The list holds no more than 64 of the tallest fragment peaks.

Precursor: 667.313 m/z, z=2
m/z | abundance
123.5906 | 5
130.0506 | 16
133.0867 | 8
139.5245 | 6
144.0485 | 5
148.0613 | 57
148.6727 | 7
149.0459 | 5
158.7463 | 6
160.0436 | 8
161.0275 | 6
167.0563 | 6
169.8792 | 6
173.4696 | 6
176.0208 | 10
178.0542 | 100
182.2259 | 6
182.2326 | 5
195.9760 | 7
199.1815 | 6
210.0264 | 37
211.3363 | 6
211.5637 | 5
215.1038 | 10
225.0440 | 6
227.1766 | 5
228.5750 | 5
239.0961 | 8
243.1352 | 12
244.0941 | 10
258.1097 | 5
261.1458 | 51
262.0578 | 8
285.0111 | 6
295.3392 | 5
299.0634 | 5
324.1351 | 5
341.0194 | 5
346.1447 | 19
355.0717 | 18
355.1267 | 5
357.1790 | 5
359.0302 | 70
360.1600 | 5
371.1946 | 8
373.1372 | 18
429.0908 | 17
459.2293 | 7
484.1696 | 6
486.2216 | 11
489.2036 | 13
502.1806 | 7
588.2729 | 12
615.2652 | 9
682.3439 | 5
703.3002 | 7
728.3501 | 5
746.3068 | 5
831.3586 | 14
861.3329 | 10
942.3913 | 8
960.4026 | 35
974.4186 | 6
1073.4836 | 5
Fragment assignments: 148.06 = y(1) +E; 261.15 = y(2) +L; 215.10 = b(2) +VD; 346.14 = b(3) +M; 459.23 = b(4) +L; 588.27 = b(5) +E; 703.30 = b(6) +D; 831.36 = b(7) +Q; 960.40 = b(8) +E; 1073.48 = b(9) +L; 130.05 = y(1)-H2O; 243.14 = y(2)-H2O; 728.35 = y(6)-H2O; 942.39 = b(8)-H2O; 355.13 = int EDQ-H2O; 360.16 = int DML; 371.19 = int QEL; 373.14 = int EDQ; 486.22 = int LEDQ; 489.20 = int DMLE; 502.18 = int EDQE
Candidates:
1) VDMLEDQELLE - 0.99
PTMs: none
Theoretical neutral mass: 1332.6119 Da
Matched intensity: 40%
Backbone bonds with an ion: 9 of 10
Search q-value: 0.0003
Measured neutral mass: 1332.611 Da
Termini: one end was not made by the enzyme
Stretches of unproven order: V1-D2

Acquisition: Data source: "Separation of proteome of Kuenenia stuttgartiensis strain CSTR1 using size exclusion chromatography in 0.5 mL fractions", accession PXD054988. The analysed material came from Candidatus Kuenenia stuttgartensis. Conditions of this sample: run type: fraction series; strain: CSTR1; material: cell extract; extract: size exclusion fraction F17 (0.5 mL); fraction: F17. Proteolysis: trypsin. Peptides were fragmented with HCD and the spectra were recorded on Orbitrap Fusion.